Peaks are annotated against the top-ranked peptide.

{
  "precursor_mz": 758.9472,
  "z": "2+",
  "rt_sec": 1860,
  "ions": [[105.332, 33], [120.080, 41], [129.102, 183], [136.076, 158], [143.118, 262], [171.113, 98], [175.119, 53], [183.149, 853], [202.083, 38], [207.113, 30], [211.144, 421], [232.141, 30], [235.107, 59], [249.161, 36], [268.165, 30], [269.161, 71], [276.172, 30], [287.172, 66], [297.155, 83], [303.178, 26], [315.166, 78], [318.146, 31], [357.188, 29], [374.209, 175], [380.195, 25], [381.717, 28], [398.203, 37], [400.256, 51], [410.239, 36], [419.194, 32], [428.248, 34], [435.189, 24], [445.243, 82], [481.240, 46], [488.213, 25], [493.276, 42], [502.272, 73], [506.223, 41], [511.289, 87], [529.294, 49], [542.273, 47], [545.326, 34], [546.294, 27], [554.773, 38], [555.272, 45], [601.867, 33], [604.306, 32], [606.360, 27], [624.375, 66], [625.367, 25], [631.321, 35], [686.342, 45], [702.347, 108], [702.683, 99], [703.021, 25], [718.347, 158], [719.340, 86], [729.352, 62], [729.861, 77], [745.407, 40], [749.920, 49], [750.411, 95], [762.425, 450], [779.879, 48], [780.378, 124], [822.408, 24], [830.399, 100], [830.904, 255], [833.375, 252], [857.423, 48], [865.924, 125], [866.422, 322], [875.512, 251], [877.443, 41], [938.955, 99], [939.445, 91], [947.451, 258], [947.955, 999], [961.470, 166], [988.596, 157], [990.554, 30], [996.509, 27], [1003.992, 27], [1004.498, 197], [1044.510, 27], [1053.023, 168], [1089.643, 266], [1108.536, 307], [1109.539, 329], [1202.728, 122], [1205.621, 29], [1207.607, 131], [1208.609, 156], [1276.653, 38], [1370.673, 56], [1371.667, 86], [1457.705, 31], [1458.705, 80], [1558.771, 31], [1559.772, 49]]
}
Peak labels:
175.119: y1
762.425: y6
875.512: y7
988.596: y8
1089.643: y9
545.326: y9^2+
1202.728: y10
601.867: y10^2+
202.083: b3
315.166: b4
428.248: b5
529.294: b6
745.407: y6-NH3
297.155: b4-H2O
410.239: b5-H2O
511.289: b6-H2O
624.375: b7-H2O
287.172: a4
400.256: a5
120.080: imm. F
Suggested sequence: GGSILTILPSKQFR
Match confidence: 99%
Precursor mass error: +1.7 ppm | Intensity explained: 19% | Cleavages seen: 7 of 13 | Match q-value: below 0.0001 | Source protein: Multifunctional fusion protein (lpxC, B2UNL5) | Precursor neutral mass: 1515.880 Da
Apparently also in the isolation window: AVPIYATTSYVFKDSEQAAGR, 3+, precursor 758.72. Ions: b2 171.113, y2 232.141, b3 268.165, y3 303.178, y5 502.272, y6 631.321, y7 718.347, y8 833.375, y9 961.470, y10 1108.536, y11 1207.607, y12 1370.673, y13 1457.705

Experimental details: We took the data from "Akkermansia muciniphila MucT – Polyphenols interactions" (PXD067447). Material from Akkermansia muciniphila ATCC BAA-835 was analysed. Recorded for this sample: strain: MucT (ATCC BAA-835); material: cells; medium: basal medium; treatment: vehicle control; time: 21 h. Proteins were proteolysed with trypsin. Recorded with HCD fragmentation (instrument: Orbitrap Exploris 480).